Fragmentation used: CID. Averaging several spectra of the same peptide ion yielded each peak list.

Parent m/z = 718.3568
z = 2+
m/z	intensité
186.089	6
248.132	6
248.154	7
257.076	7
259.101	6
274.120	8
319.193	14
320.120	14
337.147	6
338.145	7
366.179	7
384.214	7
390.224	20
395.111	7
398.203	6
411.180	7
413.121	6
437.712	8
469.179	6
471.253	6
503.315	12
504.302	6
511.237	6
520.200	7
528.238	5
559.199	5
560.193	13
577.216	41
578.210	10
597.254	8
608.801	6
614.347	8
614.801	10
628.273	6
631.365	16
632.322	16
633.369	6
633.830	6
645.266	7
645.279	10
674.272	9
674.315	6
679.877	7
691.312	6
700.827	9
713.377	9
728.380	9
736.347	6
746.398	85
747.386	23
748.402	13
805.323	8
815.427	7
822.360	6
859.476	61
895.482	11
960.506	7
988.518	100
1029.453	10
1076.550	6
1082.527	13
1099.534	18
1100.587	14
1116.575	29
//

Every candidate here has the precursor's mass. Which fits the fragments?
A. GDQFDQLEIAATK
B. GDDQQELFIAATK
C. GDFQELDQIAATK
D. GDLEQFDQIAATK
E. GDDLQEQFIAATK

C

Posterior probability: 0.99
Fragment annotation: y(2) +TK 248.15, y(3) +A 319.19, y(4) +A 390.22, y(5) +I 503.32, y(6) +Q 631.37, y(7) +D 746.40, y(8) +L 859.48, y(9) +E 988.52, y(10) +Q 1116.58, y(11) 2+ +F 632.32, b(3) +GDF 320.12, b(5) +QE 577.22, b(7) +LD 805.32, y(6)-NH3 614.35, y(7)-H2O 728.38, y(10)-NH3 1099.53, b(5)-NH3 560.19, int. QIAA 384.21, int. DFQE 520.20, b(5) isotope 578.21